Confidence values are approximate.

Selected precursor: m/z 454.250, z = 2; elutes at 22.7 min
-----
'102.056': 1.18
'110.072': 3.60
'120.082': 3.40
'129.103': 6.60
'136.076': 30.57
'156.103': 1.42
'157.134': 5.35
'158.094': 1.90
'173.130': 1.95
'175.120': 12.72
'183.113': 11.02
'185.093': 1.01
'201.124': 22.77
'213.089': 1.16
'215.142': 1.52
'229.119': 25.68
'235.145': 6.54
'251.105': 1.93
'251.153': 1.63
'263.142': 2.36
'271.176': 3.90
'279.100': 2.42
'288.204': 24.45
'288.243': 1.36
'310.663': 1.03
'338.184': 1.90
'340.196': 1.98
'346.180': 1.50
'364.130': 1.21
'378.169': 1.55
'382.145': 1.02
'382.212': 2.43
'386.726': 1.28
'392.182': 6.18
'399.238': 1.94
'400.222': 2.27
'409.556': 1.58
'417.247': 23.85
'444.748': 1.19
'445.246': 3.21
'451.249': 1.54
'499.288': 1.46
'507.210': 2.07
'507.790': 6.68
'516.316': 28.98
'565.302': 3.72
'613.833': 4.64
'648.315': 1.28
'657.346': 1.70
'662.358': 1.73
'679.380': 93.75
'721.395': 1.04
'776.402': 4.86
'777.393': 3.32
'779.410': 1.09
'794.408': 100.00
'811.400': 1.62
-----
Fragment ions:
y1 +R: 175.120
y2 +I: 288.204
y3 +E: 417.247
y4 +V: 516.316
y5 +Y: 679.380
y5^2: 340.196
y6 +D: 794.408
b2 +ID: 229.119
b3 +Y: 392.182
y1-NH3: 158.094
y2-NH3: 271.176
y3-H2O: 399.238
y3-NH3: 400.222
y4-NH3: 499.288
y5-NH3: 662.358
y6-H2O: 776.402
a2: 201.124
precursor-H2O^2: 445.246
internal YV-CO: 235.145
internal DY-CO: 251.105
internal YV: 263.142
internal DY: 279.100
internal DYV: 378.169
internal DYVE: 507.210
imm(E): 102.056
imm(Y): 136.076
Proposed peptide: IDYVEIR
Posterior probability: 0.50
Competing matches: LDYVELR 0.50
Leucine and isoleucine cannot be told apart here.

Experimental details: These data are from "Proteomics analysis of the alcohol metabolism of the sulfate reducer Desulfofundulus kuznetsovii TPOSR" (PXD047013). The sample material stems from Desulfofundulus sp. TPOSR. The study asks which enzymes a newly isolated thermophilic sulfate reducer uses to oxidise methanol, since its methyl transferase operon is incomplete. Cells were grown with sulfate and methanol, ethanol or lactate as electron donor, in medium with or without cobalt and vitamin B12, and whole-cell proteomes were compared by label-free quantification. Experimental condition: strain: TPOSR (DSM 110707); genome: GCF_011393055.1; material: cells; time: mid-exponential phase. Protein cleavage by trypsin. Run on Orbitrap Exploris 480, fragmented with HCD.